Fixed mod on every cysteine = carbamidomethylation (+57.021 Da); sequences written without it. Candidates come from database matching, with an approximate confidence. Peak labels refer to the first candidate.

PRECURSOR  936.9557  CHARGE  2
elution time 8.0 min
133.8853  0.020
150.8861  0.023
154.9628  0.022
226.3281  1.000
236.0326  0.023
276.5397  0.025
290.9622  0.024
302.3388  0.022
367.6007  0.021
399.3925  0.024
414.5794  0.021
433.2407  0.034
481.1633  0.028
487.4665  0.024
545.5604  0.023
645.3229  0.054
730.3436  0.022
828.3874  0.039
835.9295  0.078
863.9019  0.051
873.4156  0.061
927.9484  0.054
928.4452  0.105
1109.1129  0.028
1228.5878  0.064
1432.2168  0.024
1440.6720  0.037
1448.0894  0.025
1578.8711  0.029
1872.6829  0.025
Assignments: 433.2407 (y4+) | 645.3229 (y6+) | 835.9295 (y16++) | 730.3436 (b7+) | 1228.5878 (b12+) | 1440.6720 (b14+) | 828.3874 (b16++) | 863.9019 (b17++) | 927.9484 (precursor-H2O++) | 928.4452 (precursor-NH3++)
Sequence: SDGEGKRPGESKPDSQAK
Confidence: fairly confident, 90%
Modifications: none
Monoisotopic mass: 1871.8973 Da
Precursor error: -0.3 ppm
Share of listed intensity explained: 27%
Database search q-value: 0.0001
Protein: Transcription elongation factor A like 5 (Tceal5, M0RDJ7)
Stretches of unproven order: S1-D2, G3-R7, P8-K12, P13-D14, S15-Q16

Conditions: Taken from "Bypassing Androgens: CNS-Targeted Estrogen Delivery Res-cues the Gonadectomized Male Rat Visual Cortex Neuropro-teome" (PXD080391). Sample: Rattus norvegicus. Recorded for this sample: strain: Brown Norway; material: visual cortex. Digestion was done with trypsin. Instrument used: Orbitrap Exploris 480.